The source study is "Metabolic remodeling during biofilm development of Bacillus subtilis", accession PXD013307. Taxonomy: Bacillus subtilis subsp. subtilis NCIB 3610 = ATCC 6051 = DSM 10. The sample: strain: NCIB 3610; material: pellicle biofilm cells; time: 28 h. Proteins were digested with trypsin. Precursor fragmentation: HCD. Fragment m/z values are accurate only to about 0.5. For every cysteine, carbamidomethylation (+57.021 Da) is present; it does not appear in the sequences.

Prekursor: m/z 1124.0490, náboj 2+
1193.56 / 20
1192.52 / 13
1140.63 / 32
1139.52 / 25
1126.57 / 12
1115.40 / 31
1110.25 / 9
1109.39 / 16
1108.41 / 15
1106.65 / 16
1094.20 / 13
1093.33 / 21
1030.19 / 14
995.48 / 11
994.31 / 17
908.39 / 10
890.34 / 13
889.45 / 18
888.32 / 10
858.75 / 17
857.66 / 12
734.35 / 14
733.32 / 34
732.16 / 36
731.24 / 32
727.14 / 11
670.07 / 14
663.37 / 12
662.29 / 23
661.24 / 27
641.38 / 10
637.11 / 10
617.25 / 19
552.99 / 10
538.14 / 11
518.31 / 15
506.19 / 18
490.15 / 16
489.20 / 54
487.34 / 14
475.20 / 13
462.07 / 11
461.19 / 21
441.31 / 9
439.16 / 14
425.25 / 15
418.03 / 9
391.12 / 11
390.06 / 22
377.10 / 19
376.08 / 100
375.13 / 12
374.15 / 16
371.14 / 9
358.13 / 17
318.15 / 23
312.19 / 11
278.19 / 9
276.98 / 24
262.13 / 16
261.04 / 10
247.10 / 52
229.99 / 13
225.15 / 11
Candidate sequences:
1. VM[Oxidation]ELQPDLIVVM[Oxidation]NEENVDK [high]
PTMs: oxidation on M2 and oxidation on M12 | Elemental formula: C95H159N23O35S2 | Monoisotopic mass: 2246.0810 Da | Error: +1.1 ppm | Matched intensity: 41% | Bonds covered: 10 of 18 | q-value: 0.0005 | Observed mass: 2246.083 Da
Annotation:
262.13 y2
475.20 y4
733.32 y6
994.31 y8
1093.33 y9
1192.52 y10
247.10 b2
376.08 b3
489.20 b4
617.25 b5
358.13 b3-H2O
461.19 a4
1126.57 a10
1115.40 precursor-H2O++
377.10 b3 iso1
490.15 b4 iso1
734.35 y6 iso1
995.48 y8 iso1
1094.20 y9 iso1